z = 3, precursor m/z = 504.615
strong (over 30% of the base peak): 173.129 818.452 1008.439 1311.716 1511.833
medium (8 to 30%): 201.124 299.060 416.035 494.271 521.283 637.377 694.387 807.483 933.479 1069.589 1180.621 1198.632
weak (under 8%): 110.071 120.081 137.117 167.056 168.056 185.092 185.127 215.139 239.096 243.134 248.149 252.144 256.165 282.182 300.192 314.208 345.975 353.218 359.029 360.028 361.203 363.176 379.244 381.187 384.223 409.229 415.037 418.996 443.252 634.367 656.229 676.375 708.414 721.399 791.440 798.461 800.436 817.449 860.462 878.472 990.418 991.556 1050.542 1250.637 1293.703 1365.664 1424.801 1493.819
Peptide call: SILEK[Label:13C(6)15N(2)]DPSIHQAR[Label:13C(6)15N(4)] [confident, 99%]
Chemical formula: C52[13C]12H108N14[15N]6O21 | Explained intensity: 61% | Bonds covered: 12 of 12 | From protein: Tetratricopeptide repeat protein 1 (TTC1, Q99614) | Location: 214-226 | Species: Homo sapiens
Marked peaks:
ion	m/z
Imm-H	110.07
a2	173.13
internal-PS	185.09
y1	185.13
b2	201.12
internal-LE-CO	215.14
internal-LE	243.13
internal-K[Label:13C(6)15N(2)]D	252.14
y2	256.17
b3	314.21
y6++	361.20
internal-EK[Label:13C(6)15N(2)]D-H2O	363.18
internal-LEK[Label:13C(6)15N(2)]	379.24
internal-EK[Label:13C(6)15N(2)]D	381.19
y3	384.22
b4	443.25
internal-LEK[Label:13C(6)15N(2)]D	494.27
y4	521.28
y5	634.37
b6-H2O	676.38
b6	694.39
y6	721.40
b7	791.44
y7-H2O	800.44
y7	818.45
b8-H2O	860.46
b8	878.47
y8	933.48
b9	991.56
y9	1069.59
y10-H2O	1180.62
y10	1198.63
y11-H2O	1293.70
y11	1311.72
y12	1424.80
precursor	1511.83

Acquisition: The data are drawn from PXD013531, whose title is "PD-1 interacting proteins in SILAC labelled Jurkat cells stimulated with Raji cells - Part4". The sample was sourced from Homo sapiens. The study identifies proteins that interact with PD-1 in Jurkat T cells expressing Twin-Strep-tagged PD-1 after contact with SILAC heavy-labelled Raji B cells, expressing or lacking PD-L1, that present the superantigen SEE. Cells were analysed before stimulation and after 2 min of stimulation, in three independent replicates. Experimental condition: strain: Jurkat T cells with heavy-labelled Raji B cells; material: PD-1-OST affinity-purified complexes from cell lysate; extract: Strep-Tactin affinity purification. Digestion of the proteins employed trypsin. MS/MS acquired on Orbitrap Fusion Lumos. Fragment peaks have been charge-reduced to 1+ wherever their charge could be determined.